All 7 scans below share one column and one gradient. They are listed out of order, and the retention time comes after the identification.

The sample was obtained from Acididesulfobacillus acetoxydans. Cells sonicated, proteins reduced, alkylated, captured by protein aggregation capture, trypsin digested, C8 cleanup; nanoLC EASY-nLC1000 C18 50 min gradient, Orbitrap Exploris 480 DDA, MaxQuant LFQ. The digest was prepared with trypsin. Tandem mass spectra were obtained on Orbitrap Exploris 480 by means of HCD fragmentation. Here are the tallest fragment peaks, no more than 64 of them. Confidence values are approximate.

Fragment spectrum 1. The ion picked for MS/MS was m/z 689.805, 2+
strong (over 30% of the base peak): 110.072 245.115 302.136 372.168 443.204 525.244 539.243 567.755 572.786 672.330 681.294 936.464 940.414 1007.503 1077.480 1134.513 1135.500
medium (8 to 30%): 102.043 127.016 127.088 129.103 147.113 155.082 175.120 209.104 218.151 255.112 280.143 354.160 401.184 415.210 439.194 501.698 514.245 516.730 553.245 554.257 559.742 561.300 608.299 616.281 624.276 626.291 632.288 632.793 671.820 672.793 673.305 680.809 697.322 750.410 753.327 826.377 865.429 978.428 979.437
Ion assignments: 110.072 (immonium H); 127.088 (int. GP-CO); 155.082 (int. GP); 245.115 (y2); 255.112 (b2-NH3); 302.136 (y3); 401.184 (b3); 439.194 (y4); 539.243 (b9++); 553.245 (y5); 567.755 (b10++); 616.281 (b11++); 626.291 (b5); 632.288 (y11++); 632.793 (y11++ iso1); 680.809 (precursor-H2O++); 681.294 (precursor-NH3++); 697.322 (b6); 753.327 (y7); 826.377 (b7); 940.414 (b8); 978.428 (y9); 979.437 (y9 iso1); 1077.480 (b9); 1134.513 (b10)
Ranked matches:
* DREPQAENHGPE | secure, 99%
tR = 5.4 min

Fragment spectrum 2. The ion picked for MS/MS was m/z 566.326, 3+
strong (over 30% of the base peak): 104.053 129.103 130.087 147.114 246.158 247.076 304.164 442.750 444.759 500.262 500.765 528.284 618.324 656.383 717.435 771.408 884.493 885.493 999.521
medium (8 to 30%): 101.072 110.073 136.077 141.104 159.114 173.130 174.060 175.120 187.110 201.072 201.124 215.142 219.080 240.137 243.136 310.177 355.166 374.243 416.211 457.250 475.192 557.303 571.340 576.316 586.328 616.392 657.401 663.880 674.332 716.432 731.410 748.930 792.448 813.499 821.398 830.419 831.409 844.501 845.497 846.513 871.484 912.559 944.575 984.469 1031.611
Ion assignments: 101.072 (immonium Q); 129.103 (y1-H2O); 130.087 (y1-NH3); 147.114 (y1); 173.130 (a2); 187.110 (y2-NH3); 201.124 (b2); 240.137 (b3-H2O); 374.243 (y4); 571.340 (y11++); 586.328 (y6); 663.880 (y13++); 748.930 (y15++); 792.448 (y16++); 813.499 (y8); 884.493 (b9); 912.559 (y9)
Ranked matches:
* LSGINATQVVKPDLGGK | secure, 99%
Probable co-eluting peptide: MDIDKAFYK/2 at m/z 565.78, with 247.076 (b2); 310.177 (y2); 457.250 (y3); 475.192 (b4); 528.284 (y4); 656.383 (y5); 771.408 (y6); 821.398 (b7); 999.521 (y8)
tR = 20.3 min

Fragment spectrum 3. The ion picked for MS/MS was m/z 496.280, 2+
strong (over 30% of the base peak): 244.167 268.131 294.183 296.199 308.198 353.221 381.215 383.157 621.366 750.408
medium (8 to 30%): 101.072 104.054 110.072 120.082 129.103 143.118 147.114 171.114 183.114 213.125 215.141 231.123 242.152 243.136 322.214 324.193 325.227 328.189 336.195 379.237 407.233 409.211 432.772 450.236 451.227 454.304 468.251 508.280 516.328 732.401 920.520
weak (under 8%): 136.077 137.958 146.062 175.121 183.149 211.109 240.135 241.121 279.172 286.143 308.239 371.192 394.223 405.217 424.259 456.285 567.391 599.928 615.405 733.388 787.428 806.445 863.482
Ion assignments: 101.072 (a2); 120.082 (immonium F); 129.103 (y1-H2O); 147.114 (y1); 242.152 (b3); 294.183 (y2); 328.189 (int. LVD); 371.192 (b4); 409.211 (y3); 508.280 (y4); 621.366 (y5); 732.401 (y6-H2O); 733.388 (y6-NH3); 750.408 (y6); 920.520 (y8)
Ranked matches:
* AGIELVDFK | secure, 99%
tR = 28.3 min

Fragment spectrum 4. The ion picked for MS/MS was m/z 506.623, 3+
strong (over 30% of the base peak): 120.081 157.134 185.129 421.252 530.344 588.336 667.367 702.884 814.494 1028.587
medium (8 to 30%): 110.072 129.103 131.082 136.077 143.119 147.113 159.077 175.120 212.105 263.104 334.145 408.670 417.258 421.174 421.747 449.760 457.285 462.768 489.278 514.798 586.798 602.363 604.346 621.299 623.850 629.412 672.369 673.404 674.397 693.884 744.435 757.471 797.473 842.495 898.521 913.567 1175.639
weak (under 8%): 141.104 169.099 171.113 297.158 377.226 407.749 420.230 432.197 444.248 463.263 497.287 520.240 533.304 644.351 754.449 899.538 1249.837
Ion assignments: 120.081 (immonium F); 129.103 (y1-H2O); 131.082 (int. AS-CO); 147.113 (y1); 157.134 (a2); 159.077 (int. AS); 185.129 (b2); 263.104 (int. FD); 407.749 (y7++); 417.258 (y3); 421.174 (int. SAFD); 457.285 (y8++); 514.798 (y9++); 530.344 (y4); 588.336 (y10++); 623.850 (y11++); 629.412 (y5); 667.367 (y12++); 693.884 (y13-H2O++); 702.884 (y13++); 757.471 (y6); 797.473 (y7-NH3); 814.494 (y7); 913.567 (y8); 1028.587 (y9)
Ranked matches:
* IASAFDVGQVINRK | secure, 99%
tR = 24.0 min

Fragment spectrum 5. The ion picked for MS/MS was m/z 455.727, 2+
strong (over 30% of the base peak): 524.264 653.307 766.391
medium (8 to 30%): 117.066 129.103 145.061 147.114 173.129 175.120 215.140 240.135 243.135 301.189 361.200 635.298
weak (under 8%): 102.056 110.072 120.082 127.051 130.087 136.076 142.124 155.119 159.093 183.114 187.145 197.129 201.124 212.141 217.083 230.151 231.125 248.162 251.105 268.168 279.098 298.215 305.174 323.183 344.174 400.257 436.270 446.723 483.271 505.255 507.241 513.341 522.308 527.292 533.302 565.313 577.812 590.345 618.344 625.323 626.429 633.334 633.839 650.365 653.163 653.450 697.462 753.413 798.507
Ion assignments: 102.056 (immonium E); 117.066 (a2); 127.051 (b2-H2O); 136.076 (immonium Y); 145.061 (b2); 159.093 (immonium W); 173.129 (int. SL-CO); 175.120 (y1); 183.114 (int. SL-H2O); 201.124 (int. SL); 230.151 (a3); 240.135 (b3-H2O); 243.135 (int. LE); 344.174 (y2-NH3); 361.200 (y2); 446.723 (precursor-H2O++); 507.241 (y3-NH3); 524.264 (y3); 635.298 (y4-H2O); 653.307 (y4); 766.391 (y5)
Ranked matches:
* GSLEYWR | secure, 99%
Probable co-eluting peptide: LTALLVPGK/2 at m/z 456.30, with 147.114 (y1); 215.140 (b2); 301.189 (y3); 400.257 (y4); 513.341 (y5); 626.429 (y6); 697.462 (y7); 798.507 (y8)
tR = 21.7 min

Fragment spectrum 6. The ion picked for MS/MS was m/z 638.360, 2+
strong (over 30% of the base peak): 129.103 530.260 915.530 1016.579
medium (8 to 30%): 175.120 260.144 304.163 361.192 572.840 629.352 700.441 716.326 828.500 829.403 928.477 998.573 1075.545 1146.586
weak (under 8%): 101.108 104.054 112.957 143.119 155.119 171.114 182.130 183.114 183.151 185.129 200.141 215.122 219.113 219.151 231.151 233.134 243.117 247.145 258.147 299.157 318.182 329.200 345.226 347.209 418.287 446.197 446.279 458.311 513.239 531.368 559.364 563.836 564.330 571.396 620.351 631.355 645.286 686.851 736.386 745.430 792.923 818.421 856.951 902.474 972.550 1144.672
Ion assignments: 101.108 (immonium K); 104.054 (immonium M); 143.119 (int. IG-CO); 171.114 (int. IG); 175.120 (y1); 243.117 (b2-NH3); 260.144 (b2); 345.226 (y3); 361.192 (b3); 458.311 (y4); 563.836 (y10-H2O++); 564.330 (y10-NH3++); 571.396 (y5); 572.840 (y10++); 629.352 (precursor-H2O++); 700.441 (y6); 828.500 (y7); 915.530 (y8); 998.573 (y9-H2O); 1016.579 (y9); 1144.672 (y10)
Ranked matches:
* MKTSQEIIGLR | secure, 99%
tR = 17.0 min

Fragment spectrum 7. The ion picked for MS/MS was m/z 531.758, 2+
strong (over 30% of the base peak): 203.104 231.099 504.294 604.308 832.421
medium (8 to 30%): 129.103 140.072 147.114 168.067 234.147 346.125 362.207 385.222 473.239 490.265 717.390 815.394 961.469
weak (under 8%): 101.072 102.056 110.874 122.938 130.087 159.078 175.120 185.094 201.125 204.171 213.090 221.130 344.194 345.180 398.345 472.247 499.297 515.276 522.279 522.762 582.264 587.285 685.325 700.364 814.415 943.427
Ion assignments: 101.072 (immonium Q); 102.056 (immonium E); 129.103 (y1-H2O); 130.087 (y1-NH3); 147.114 (y1); 203.104 (a2); 213.090 (b2-H2O); 231.099 (b2); 234.147 (y2); 344.194 (y3-H2O); 345.180 (y3-NH3); 346.125 (b3); 362.207 (y3); 473.239 (y4-NH3); 490.265 (y4); 522.762 (precursor-H2O++); 587.285 (y5-NH3); 604.308 (y5); 700.364 (y6-NH3); 717.390 (y6); 814.415 (y7-H2O); 815.394 (y7-NH3); 832.421 (y7); 961.469 (y8)
Ranked matches:
* TEDLNQQSK | secure, 99%
tR = 5.4 min